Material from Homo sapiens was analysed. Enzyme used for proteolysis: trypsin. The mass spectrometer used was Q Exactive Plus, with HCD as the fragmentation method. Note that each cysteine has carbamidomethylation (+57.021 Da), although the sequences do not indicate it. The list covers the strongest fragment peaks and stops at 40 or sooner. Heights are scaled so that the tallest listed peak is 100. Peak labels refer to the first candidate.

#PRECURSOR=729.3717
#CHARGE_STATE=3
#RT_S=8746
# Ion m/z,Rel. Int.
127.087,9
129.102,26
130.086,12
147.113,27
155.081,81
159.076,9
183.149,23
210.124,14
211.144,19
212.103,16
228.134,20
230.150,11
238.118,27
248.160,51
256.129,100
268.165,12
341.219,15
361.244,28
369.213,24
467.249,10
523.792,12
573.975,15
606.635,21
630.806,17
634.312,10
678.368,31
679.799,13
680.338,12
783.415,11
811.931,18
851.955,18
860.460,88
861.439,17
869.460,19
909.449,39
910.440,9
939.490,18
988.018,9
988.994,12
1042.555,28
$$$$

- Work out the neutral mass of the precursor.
  (m/z − 1.00728) × 3 = 2185.093 Da.

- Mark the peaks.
  PG-CO internal (127.087), y1-H2O (129.102), y1-NH3 (130.086), y1 (147.113), PG internal (155.081), GT internal (159.076), a2 (183.149), b2 (211.144), QV internal (228.134), y2-H2O (230.150), PGT-H2O internal (238.118), y2 (248.160), PGT internal (256.129), b3 (268.165), a4 (341.219), y3 (361.244), b4 (369.213), b12-H3PO4++ (523.792), y15-H3PO4++ (783.415), y16-H3PO4++ (811.931), y17-H3PO4++ (860.460), y17++ (909.449), y19-H3PO4++ (939.490), y20-H3PO4++ (988.018), y9 (1042.555)

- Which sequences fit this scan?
  IPGTPGAGGRLS(ph)PENNQVLTK (0.99)